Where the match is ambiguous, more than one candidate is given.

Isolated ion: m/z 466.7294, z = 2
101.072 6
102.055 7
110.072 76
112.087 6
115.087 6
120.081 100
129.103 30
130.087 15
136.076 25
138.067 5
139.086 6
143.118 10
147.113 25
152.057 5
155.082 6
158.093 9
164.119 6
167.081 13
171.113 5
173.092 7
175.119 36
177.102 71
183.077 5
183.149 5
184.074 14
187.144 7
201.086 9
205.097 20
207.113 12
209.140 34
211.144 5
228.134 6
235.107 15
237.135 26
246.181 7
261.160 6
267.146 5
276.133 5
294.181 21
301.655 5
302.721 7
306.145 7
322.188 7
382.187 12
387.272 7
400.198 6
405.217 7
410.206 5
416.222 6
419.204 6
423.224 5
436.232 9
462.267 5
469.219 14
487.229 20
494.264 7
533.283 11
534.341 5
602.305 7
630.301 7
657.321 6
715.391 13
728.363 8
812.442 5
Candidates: {"GFAYAEFK": 0.99}
PTMs: none
Chemical formula: C46H61N9O12
Calculated mass: 931.4440 Da
Backbone bonds with an ion: 6 of 7
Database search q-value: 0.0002
Order not shown by the fragments: G1-F2
Matched peaks: 147.113 y1 +K | 294.181 y2 +F | 423.224 y3 +E | 494.264 y4 +A | 657.321 y5 +Y | 728.363 y6 +A | 205.097 b2 +GF | 276.133 b3 +A | 129.103 y1-H2O | 130.087 y1-NH3 | 405.217 y3-H2O | 177.102 a2 | 306.145 int AYA | 102.055 imm. E | 120.081 imm. F | 136.076 imm. Y

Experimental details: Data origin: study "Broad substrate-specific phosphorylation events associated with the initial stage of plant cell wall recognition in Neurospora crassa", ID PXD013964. Organism: Neurospora crassa. Sample details: strain: FGSC 2489; genotype: wild type; medium: Vogel's salts, pre-grown on 2% sucrose; treatment: glucomannodextrins; dose: 2 mM; time: 2 minute; extract: IMAC phosphopeptide enrichment. Digestion was done with trypsin. The instrument was Q Exactive.